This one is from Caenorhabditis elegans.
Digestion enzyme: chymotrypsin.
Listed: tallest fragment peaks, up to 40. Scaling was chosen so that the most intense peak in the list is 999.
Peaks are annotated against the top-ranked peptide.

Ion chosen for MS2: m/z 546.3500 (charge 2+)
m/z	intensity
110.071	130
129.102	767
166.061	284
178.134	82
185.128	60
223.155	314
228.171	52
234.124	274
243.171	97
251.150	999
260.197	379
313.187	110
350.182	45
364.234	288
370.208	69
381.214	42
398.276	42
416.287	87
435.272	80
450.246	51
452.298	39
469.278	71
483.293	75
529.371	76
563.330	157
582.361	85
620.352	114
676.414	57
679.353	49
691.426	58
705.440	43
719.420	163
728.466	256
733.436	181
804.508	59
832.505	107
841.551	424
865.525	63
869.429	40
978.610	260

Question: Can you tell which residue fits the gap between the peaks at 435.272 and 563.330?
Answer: Subtraction gives 128.058, which matches the residue mass of glutamine (Q) (128.059).

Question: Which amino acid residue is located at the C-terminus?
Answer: Leucine or isoleucine, i.e. L/I.

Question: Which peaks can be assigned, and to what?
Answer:
m/z 110.07: imm H
m/z 185.13: int. LA
m/z 223.16: a2
m/z 228.17: int. VK
m/z 243.17: y2-NH3
m/z 251.15: b2
m/z 260.20: y2
m/z 313.19: int. LAQ
m/z 364.23: b3
m/z 370.21: int. AQLG
m/z 398.28: y4-H2O
m/z 416.29: y4
m/z 435.27: b4
m/z 450.25: int. HLAQ
m/z 529.37: y5
m/z 563.33: b5
m/z 676.41: b6
m/z 705.44: a7
m/z 728.47: y7
m/z 733.44: b7
m/z 804.51: a8
m/z 832.51: b8
m/z 841.55: y8
m/z 978.61: y9

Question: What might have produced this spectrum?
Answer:
  LHLAQLGVKL (almost certain)

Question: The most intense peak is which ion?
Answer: The m/z 251.150 peak is b2, meaning the first 2 residues (LH), charge 1+.